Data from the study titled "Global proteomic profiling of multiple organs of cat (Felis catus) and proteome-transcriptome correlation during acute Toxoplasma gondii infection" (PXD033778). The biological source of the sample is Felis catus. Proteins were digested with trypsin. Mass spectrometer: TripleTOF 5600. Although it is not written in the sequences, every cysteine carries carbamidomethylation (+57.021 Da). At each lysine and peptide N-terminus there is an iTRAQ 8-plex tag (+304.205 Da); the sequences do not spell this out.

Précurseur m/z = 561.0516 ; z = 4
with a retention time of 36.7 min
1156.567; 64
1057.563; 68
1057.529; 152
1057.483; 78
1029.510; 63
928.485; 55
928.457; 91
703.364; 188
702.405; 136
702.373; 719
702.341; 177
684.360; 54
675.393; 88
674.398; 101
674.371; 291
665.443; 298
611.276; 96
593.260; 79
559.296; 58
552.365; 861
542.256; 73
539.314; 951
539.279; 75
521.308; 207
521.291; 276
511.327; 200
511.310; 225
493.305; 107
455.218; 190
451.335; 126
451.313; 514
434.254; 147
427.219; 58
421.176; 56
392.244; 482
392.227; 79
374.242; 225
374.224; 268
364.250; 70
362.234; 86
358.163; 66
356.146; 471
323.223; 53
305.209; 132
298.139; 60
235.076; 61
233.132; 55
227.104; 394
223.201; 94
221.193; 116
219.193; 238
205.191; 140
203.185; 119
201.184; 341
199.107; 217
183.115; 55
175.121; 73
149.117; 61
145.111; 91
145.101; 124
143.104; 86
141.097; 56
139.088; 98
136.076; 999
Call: SFYPEEVSSM[Oxidation]VLTK [confident, 99%]
Mods: oxidation on M10 | Error: -3.9 ppm | Share of listed intensity explained: 62% | Bonds covered: 9 of 13 | From protein: Heat shock protein family A (Hsp70) member 8 (HSPA8, A0ABI7YYV4) | Location: 122-135 | Neutral mass: 2240.177 Da
Explained peaks:
  136.076 immonium Y
  199.107 PE-CO internal
  227.104 PE internal
  235.076 SM[Oxidation] internal
  305.209 cleaved tag
  356.146 PEE internal
  358.163 EEV internal
  364.250 a1
  374.242 y4-NH3++
  392.244 b1
  421.176 VSSM[Oxidation] internal
  451.313 y1
  511.310 a2
  521.308 b2-H2O
  539.314 b2
  552.365 y2
  665.443 y3
  674.371 a3
  684.360 b3-H2O
  702.373 b3
  928.485 b5
  1029.510 a6
  1057.529 b6
  1156.567 b7